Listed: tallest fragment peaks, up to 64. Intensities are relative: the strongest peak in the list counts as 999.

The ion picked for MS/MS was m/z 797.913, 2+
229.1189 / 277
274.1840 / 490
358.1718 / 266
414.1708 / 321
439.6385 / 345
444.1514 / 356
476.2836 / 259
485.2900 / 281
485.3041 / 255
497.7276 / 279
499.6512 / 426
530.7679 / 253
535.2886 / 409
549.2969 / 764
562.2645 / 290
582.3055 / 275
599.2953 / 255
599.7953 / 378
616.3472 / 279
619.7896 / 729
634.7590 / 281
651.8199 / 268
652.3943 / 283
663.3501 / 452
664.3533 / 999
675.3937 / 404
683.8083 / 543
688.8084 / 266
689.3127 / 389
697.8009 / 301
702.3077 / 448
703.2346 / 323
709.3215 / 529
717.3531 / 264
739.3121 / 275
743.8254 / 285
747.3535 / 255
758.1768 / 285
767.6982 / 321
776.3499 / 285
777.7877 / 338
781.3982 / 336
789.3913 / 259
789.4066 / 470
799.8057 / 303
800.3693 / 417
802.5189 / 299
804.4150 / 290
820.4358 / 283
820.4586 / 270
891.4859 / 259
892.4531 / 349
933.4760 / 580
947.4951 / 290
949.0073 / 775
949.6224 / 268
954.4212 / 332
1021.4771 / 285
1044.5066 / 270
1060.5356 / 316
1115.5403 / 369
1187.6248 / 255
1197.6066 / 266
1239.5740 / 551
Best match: LQGVHQGAGFQDIPK
Est. probability: 30%
Runners-up: something unlisted 70%
Matched peaks:
619.7896  b12²⁺
789.4066  precursor-NH3²⁺
663.3501  b6
535.2886  b5
599.7953  y11²⁺ M+1
1060.5356  y10
804.4150  y7
599.2953  y11²⁺
530.7679  y10²⁺

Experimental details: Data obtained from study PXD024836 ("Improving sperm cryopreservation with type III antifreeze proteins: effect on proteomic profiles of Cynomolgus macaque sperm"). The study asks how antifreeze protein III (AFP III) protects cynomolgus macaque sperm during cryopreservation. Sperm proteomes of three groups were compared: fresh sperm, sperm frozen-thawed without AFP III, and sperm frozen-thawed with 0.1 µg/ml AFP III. Sample conditions: organism: Macaca fascicularis; material: sperm. Digestion of the proteins employed trypsin. The measurements were made on timsTOF Pro.